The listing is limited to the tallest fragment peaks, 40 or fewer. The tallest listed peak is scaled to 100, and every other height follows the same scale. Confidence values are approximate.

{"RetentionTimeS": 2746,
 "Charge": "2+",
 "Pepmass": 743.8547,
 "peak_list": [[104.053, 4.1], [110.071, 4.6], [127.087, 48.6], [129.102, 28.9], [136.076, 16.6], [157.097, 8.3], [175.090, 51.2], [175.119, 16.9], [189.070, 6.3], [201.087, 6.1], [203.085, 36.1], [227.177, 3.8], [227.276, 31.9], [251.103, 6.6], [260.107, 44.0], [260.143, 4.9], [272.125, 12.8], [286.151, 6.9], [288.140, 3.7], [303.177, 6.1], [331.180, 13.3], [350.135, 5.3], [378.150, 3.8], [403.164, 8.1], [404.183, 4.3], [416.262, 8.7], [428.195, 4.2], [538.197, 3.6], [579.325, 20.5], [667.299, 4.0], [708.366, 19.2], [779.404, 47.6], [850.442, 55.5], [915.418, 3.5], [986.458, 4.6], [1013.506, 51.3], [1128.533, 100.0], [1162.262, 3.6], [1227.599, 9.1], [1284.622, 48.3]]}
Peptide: AMGVDYAAEYLQR
Estimated confidence: almost certain, 99%
Modifications: none
Formula: C65H99N17O21S
Monoisotopic mass: 1485.6922 Da
Precursor error: +1.8 ppm
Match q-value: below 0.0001
Neutral mass: 1485.695 Da
Assignments: y1+ (175.12) | y2+ (303.18) | y3+ (416.26) | y4+ (579.33) | y5+ (708.37) | y6+ (779.40) | y7+ (850.44) | y8+ (1013.51) | y9+ (1128.53) | y10+ (1227.60) | y11+ (1284.62) | b2+ (203.09) | b3+ (260.11) | y2-NH3+ (286.15) | a2+ (175.09) | internal GV-CO (129.10) | internal GV (157.10) | internal MG (189.07) | internal AE (201.09) | internal GVD (272.13) | internal MGV (288.14) | internal DYA (350.14) | internal MGVD (403.16) | Imm-M (104.05) | Imm-Y (136.08)

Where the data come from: Digest: trypsin. The data were collected using HCD fragmentation.